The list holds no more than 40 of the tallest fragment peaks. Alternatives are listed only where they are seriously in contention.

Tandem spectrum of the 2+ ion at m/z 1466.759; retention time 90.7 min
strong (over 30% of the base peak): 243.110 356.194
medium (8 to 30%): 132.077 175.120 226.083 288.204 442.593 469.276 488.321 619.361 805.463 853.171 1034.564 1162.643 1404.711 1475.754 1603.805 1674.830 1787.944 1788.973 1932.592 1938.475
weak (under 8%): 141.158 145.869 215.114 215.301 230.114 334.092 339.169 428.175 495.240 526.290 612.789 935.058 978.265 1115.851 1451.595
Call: NQILTQSGTAMLAQANQQTQSVMSLLR [0.99]
Modifications: none
Monoisotopic mass: 2931.4906 Da
Intensity explained: 71%
Cleavages seen: 14 of 26
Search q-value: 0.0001
Measured neutral mass: 2931.503 Da
Residues the ladder does not order: N1-Q2, T5-M11, L12-A13, N16-Q17, T19-Q20, S21-V22, S24-L25
Annotation: 175.120 (y1), 215.114 (a2), 226.083 (b2-NH3), 230.114 (TQ internal), 243.110 (b2), 288.204 (y2), 339.169 (b3-NH3), 356.194 (b3), 469.276 (b4), 488.321 (y4), 619.361 (y5), 805.463 (y7), 1034.564 (y9), 1162.643 (y10), 1404.711 (y12), 1475.754 (y13), 1603.805 (y14), 1787.944 (y16)

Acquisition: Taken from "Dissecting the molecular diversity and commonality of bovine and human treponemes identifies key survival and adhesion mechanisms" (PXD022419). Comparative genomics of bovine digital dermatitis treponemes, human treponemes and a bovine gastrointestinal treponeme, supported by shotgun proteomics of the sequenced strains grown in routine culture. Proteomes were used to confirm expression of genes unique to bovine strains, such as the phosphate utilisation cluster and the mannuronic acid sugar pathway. Recorded for this sample: organism: Treponema sp. T19; material: cell pellet. The sample was digested using trypsin. Instrument of acquisition: Q Exactive.